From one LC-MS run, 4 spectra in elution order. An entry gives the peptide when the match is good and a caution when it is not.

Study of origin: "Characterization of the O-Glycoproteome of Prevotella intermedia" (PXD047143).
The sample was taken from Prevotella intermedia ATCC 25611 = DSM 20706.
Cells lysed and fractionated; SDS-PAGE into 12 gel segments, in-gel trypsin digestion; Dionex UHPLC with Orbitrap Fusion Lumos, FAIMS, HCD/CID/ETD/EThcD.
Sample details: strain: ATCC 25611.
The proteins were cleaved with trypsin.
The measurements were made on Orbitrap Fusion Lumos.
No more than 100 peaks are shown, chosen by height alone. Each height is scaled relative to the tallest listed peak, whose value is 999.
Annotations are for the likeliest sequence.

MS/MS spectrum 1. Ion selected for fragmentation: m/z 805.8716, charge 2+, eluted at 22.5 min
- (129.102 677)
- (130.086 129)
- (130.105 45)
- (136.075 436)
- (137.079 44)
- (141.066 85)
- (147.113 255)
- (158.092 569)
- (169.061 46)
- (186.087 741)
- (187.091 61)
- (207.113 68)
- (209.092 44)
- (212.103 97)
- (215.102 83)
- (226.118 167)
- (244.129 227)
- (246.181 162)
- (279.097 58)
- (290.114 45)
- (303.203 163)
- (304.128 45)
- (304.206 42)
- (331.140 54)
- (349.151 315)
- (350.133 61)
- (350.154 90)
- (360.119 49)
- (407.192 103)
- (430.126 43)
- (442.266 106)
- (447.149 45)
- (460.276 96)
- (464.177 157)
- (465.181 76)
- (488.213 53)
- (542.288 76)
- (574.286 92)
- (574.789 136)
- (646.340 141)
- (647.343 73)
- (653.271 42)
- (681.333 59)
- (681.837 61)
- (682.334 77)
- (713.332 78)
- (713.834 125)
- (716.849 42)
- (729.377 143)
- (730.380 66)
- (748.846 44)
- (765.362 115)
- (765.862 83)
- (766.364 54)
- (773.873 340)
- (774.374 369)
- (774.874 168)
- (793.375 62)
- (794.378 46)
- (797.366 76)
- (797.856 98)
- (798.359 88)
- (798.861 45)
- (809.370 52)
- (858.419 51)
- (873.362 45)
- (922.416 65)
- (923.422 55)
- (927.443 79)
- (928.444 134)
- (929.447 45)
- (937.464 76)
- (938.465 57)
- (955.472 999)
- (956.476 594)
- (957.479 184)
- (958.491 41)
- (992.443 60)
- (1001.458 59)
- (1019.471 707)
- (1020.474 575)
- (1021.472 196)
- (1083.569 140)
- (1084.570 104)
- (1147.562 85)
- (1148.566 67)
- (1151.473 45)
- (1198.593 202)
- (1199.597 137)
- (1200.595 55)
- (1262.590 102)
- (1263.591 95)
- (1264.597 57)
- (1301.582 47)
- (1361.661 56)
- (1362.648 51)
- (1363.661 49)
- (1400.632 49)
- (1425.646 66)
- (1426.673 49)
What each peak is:
129.102,y1-H2O
130.086,y1-NH3
130.105,y1-H2O iso1
136.075,Y immonium
137.079,Y immonium iso1
147.113,y1
158.092,a2
169.061,b2-NH3
186.087,b2
187.091,b2 iso1
244.129,int DK
246.181,y2
279.097,int YD
303.203,y3
304.206,y3 iso1
331.140,b3-H2O
349.151,b3
350.133,int AYD
350.154,b3 iso1
407.192,int YDK
447.149,b4-NH3
464.177,b4
465.181,b4 iso1
542.288,y10-CH4SO++
574.286,y10++
646.340,y6
647.343,y6 iso1
681.333,y12-CH4SO++
681.837,y12-CH4SO++ iso1
682.334,y12-CH4SO++ iso2
713.332,y12++
713.834,y12++ iso1
716.849,y13-CH4SO++
729.377,y7-CH4SO
730.380,y7-CH4SO iso1
748.846,y13++
773.873,precursor-CH4SO++
774.374,precursor-CH4SO++ iso1
774.874,precursor-CH4SO++ iso2
793.375,y7
794.378,y7 iso1
858.419,y8-CH4SO
922.416,y8
923.422,y8 iso1
955.472,y9-CH4SO
956.476,y9-CH4SO iso1
957.479,y9-CH4SO iso2
958.491,y9-CH4SO iso3
1001.458,y9-H2O
1019.471,y9
1020.474,y9 iso1
1021.472,y9 iso2
1083.569,y10-CH4SO
1084.570,y10-CH4SO iso1
1147.562,y10
1148.566,y10 iso1
1198.593,y11-CH4SO
1199.597,y11-CH4SO iso1
1200.595,y11-CH4SO iso2
1262.590,y11
1263.591,y11 iso1
1264.597,y11 iso2
1361.661,y12-CH4SO
1400.632,b13-CH4SO
1425.646,y12
Proposed peptide: NAYDKPEM[Oxidation]GE[Methyl]E[Methyl]GVK, 50%
Precursor neutral mass: 1609.729 Da

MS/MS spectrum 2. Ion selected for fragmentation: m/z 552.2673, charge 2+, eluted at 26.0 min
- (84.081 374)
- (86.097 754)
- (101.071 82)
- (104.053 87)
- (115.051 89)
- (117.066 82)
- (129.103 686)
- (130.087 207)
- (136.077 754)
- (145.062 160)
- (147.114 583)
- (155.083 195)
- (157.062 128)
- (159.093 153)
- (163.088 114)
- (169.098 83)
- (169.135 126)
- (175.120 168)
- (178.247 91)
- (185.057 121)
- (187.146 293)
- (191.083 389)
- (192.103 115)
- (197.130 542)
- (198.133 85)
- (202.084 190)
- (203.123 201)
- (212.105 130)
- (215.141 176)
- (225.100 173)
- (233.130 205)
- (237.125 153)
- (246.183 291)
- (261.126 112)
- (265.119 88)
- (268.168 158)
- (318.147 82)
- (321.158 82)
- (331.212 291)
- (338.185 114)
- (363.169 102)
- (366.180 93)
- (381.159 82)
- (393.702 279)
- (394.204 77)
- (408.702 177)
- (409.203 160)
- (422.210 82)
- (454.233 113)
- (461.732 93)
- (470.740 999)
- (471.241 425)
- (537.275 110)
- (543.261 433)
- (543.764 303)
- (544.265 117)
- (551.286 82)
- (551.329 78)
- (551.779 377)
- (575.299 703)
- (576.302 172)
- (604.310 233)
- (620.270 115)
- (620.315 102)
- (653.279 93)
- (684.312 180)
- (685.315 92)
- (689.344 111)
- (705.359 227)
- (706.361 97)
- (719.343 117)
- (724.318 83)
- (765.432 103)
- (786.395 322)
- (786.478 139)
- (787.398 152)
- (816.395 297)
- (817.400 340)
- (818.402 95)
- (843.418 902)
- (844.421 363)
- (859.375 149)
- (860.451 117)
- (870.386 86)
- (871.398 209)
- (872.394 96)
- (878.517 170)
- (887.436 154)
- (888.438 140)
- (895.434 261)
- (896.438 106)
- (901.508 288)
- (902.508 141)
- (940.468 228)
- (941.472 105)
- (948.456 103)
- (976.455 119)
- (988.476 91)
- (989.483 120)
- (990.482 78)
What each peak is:
136.077,Y immonium
159.093,W immonium
175.120,y1
233.130,a2
261.126,b2
318.147,b3
366.180,int PGPN
393.702,y6++
394.204,y6++ iso1
422.210,y7++
461.732,y8-H2O++
470.740,y8++
471.241,y8++ iso1
543.261,precursor-H2O++
543.764,precursor-H2O++ iso1
544.265,precursor-H2O++ iso2
575.299,y4
576.302,y4 iso1
689.344,y5
786.395,y6
787.398,y6 iso1
843.418,y7
844.421,y7 iso1
940.468,y8
941.472,y8 iso1
Proposed peptide: YPGPNPW[Oxidation]TR, 70%
Precursor neutral mass: 1102.520 Da

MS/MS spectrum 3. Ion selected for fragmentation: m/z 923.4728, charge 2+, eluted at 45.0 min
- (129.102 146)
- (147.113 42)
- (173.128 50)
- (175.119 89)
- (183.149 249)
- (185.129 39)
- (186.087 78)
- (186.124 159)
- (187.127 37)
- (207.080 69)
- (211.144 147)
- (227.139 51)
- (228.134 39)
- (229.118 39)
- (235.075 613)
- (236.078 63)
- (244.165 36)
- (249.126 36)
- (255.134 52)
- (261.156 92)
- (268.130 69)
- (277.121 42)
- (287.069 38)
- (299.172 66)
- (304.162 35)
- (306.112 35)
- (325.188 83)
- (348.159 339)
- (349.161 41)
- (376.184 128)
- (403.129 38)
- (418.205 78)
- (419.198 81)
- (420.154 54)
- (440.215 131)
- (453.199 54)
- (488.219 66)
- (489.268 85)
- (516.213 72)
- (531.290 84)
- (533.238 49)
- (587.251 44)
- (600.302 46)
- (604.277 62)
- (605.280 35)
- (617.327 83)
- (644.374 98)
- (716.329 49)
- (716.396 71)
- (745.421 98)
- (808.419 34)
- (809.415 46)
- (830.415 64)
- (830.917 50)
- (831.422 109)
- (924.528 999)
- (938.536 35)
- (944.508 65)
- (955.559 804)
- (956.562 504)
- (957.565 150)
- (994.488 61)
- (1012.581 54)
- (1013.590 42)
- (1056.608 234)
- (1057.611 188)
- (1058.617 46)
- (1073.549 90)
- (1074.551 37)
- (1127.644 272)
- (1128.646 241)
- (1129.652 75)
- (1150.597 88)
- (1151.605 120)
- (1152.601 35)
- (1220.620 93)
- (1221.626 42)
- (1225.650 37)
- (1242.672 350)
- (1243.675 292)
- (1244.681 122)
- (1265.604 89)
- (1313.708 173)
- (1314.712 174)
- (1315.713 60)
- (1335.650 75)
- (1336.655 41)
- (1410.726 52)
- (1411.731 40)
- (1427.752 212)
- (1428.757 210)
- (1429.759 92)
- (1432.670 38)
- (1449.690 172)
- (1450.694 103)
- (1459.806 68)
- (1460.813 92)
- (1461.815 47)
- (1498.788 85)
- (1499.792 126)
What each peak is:
175.119,y1
183.149,int PL-CO
185.129,int IA
186.087,int AN
207.080,a2
211.144,int PL
228.134,int LN
235.075,b2
236.078,b2 iso1
249.126,int M[Dioxidation]I-CO
277.121,int M[Dioxidation]I
299.172,int IAN
304.162,y2
348.159,b3
349.161,b3 iso1
418.205,y3
419.198,b4
516.213,b5-NH3
531.290,y4
533.238,b5
587.251,b6-NH3
604.277,b6
605.280,b6 iso1
644.374,y5
745.421,y6
938.536,y8-NH3
955.559,y8
956.562,y8 iso1
957.565,y8 iso2
1056.608,y9
1057.611,y9 iso1
1058.617,y9 iso2
1127.644,y10
1128.646,y10 iso1
1129.652,y10 iso2
1225.650,y11-NH3
1242.672,y11
1243.675,y11 iso1
1244.681,y11 iso2
1313.708,y12
1314.712,y12 iso1
1315.713,y12 iso2
1410.726,b14-H2O
1411.731,b14-H2O iso1
1427.752,y13
1428.757,y13 iso1
1429.759,y13 iso2
1498.788,y14
1499.792,y14 iso1
Proposed peptide: AM[Dioxidation]IANADATPLTLLNER, 85%
Molecular formula: C77H132N22O28S
Precursor error: +0.5 ppm
Cleavages seen: 14 of 16
Precursor neutral mass: 1844.931 Da

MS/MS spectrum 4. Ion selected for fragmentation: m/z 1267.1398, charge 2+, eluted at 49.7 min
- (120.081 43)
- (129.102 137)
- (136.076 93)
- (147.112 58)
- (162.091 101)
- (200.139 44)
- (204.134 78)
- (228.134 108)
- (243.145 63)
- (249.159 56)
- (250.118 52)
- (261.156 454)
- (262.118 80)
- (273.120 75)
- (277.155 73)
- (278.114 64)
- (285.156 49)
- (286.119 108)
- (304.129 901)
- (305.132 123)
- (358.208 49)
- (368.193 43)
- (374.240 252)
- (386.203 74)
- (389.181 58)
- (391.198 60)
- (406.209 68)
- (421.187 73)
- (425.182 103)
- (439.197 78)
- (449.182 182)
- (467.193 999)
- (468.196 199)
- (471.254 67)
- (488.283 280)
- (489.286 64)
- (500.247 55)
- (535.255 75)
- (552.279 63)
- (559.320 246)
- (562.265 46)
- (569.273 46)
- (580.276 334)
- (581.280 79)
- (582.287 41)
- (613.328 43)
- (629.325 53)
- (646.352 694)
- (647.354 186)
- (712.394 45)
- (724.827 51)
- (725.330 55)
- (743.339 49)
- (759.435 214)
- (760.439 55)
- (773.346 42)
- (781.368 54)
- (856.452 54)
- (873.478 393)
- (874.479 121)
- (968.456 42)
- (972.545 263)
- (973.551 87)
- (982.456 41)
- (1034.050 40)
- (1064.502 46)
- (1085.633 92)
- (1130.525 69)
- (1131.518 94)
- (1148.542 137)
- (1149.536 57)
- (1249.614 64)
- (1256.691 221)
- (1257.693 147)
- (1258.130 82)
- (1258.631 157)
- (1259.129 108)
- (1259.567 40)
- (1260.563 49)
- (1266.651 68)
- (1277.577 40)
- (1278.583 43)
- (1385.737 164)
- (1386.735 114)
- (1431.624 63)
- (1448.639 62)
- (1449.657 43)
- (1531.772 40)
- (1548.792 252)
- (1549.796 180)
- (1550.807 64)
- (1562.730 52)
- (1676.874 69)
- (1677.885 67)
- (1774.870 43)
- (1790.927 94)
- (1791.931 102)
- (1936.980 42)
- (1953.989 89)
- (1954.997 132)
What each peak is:
120.081,F immonium
129.102,y1-H2O
136.076,Y immonium
147.112,y1
162.091,a1
200.139,int NI-CO
204.134,y2
228.134,int NI
243.145,y3-H2O
249.159,int YI-CO
250.118,int NY-CO
261.156,y3
273.120,int SAN
277.155,int YI
278.114,int NY
285.156,int GNI
286.119,b2-H2O
304.129,b2
305.132,b2 iso1
374.240,y4
386.203,int NISA
391.198,int NYI
406.209,int YNK
439.197,a3
449.182,b3-H2O
467.193,b3
468.196,b3 iso1
471.254,y5-NH3
488.283,y5
489.286,y5 iso1
535.255,int NKYE
552.279,a4
559.320,y6
562.265,b4-H2O
569.273,int YNKY
580.276,b4
581.280,b4 iso1
582.287,b4 iso2
629.325,y7-NH3
646.352,y7
647.354,y7 iso1
724.827,b11++
725.330,b5-H2O
743.339,b5
759.435,y8
760.439,y8 iso1
781.368,b12++
856.452,y9-NH3
873.478,y9
874.479,y9 iso1
968.456,b7-NH3
972.545,y10
973.551,y10 iso1
1034.050,y19++
1085.633,y11
1130.525,b8-H2O
1131.518,b8-NH3
1148.542,b8
1149.536,b8 iso1
1256.691,y13
1257.693,y13 iso1
1258.130,precursor-H2O++
1258.631,precursor-NH3++
1259.129,precursor-NH3++ iso1
1259.567,b9-H2O
1260.563,b9-NH3
1277.577,b9
1278.583,b9 iso1
1385.737,y14
1386.735,y14 iso1
1431.624,b11-NH3
1448.639,b11
1531.772,y15-NH3
1548.792,y15
1549.796,y15 iso1
1550.807,y15 iso2
1790.927,y17
1791.931,y17 iso1
1936.980,y18-NH3
1953.989,y18
1954.997,y18 iso1
Proposed peptide: [Acetyl]-FNYIYNKYEGNIVNISANIGGK, 70%
Precursor neutral mass: 2532.265 Da